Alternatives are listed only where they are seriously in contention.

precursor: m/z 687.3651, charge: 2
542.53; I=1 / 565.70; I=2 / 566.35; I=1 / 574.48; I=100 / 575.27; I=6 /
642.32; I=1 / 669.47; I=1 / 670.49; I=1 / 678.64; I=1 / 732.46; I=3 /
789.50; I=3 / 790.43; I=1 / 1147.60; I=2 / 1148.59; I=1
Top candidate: LLPNFGP(+15.99)GAMNVK [45%]; LLPNFGPGAM(+15.99)NVK [35%]; anything else [20%]
Fragment matches, assuming the first: y_7 732.46 | y_8 789.50 | y_11 1147.60 | y_11++ 574.48 | b_6 642.32 | y_8 isotope 790.43 | y_11 isotope 1148.59

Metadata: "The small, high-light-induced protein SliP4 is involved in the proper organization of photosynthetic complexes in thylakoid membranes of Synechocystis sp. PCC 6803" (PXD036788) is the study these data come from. Sampled organism(s): Synechocystis sp. PCC 6803. Peptides were generated by digestion with trypsin. Mass spectrometer: LTQ Orbitrap Velos. Fragment m/z values are accurate only to about 0.5.